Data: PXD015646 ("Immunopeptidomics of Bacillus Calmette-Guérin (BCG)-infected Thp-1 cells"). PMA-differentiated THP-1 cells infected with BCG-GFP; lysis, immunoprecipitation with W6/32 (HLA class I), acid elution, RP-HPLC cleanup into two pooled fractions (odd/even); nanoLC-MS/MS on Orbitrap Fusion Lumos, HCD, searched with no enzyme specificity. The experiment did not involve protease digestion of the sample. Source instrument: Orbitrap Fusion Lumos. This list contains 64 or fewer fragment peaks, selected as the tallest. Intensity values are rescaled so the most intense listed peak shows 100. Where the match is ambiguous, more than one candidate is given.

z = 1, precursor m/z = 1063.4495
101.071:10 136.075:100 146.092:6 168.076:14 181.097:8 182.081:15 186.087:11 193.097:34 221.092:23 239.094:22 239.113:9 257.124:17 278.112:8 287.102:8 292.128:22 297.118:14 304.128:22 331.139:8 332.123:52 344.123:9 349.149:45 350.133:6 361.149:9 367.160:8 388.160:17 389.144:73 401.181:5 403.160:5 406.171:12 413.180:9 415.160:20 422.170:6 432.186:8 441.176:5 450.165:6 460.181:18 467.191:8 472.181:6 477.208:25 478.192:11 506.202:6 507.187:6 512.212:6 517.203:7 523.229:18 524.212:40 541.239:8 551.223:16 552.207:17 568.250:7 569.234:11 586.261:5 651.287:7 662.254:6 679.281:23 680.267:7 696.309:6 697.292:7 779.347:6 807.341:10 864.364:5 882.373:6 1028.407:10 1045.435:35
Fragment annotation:
y1 +Y: 182.081
y3 +QG: 367.160
b2 +QG: 186.087
b3 +Y: 349.149
b4 +G: 406.171
b5 +Y: 569.234
b6 +Q: 697.292
b8 +QG: 882.373
y2-H2O: 221.092
y4-H2O: 477.208
y4-NH3: 478.192
b4-H2O: 388.160
b4-NH3: 389.144
b5-H2O: 551.223
b5-NH3: 552.207
b6-H2O: 679.281
b6-NH3: 680.267
b7-H2O: 807.341
b8-H2O: 864.364
a1: 101.071
a5: 541.239
precursor-H2O: 1045.435
QQ internal: 257.124
GYG internal: 278.112
YQ internal: 292.128
GYGY internal: 441.176
YGYQ internal: 512.212
immonium Y: 136.075
Peptide candidates: {"QGYGYQQGY": 0.99}
PTMs: none | Calculated monoisotopic mass: 1062.4407 Da | Intensity explained: 56% | Cleavages seen: 6 of 8 | Protein: Heterogeneous nuclear ribonucleoprotein A/B (HNRNPAB, Q99729) | Position in protein: 278-286 | Measured neutral mass: 1062.442 Da | Residues the ladder does not order: Q1-G2, Q7-G8